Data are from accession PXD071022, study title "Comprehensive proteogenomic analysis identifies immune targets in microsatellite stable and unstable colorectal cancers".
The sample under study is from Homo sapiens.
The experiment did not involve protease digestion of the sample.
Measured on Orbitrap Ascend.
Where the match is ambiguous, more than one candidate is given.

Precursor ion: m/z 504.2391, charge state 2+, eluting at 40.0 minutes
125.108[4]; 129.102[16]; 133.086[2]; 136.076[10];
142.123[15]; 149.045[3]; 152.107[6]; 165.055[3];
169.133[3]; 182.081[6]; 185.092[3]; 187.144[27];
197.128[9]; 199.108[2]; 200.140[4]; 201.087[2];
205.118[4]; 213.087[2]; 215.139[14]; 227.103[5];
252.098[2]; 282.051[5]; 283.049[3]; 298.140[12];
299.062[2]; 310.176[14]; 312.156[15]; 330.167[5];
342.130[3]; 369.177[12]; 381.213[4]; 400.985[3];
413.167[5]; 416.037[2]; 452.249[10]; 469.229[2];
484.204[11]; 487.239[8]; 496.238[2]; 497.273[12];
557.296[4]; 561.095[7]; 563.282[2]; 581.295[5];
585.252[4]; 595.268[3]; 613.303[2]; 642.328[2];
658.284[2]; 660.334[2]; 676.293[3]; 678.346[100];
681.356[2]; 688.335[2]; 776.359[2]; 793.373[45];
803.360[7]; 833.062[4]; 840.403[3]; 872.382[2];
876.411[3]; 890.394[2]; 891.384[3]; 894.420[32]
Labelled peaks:
m/z 205.118: y2
m/z 557.296: b5
m/z 688.335: b6
m/z 803.360: b7
m/z 872.382: b8-H2O
m/z 890.394: b8
Proposed peptide: KEVAEMDSV (high, 90%)
Mods: none
Calculated mass: 1006.4641 Da
Error: -0.5 ppm
Intensity explained: 4%
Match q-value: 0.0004
From protein: Epiplakin (EPPK1, P58107)
Protein's organism: Homo sapiens
Residues the ladder does not order: K1-E5
Likely interfering peptide: LTDPEAAKY, charge 2, m/z 504.26; its peaks: y1 182.081, b2 215.139, y2 310.176, b3 330.167, y3 381.213, y4 452.249, y5 581.295, y6 678.346, y7 793.373, y8 894.420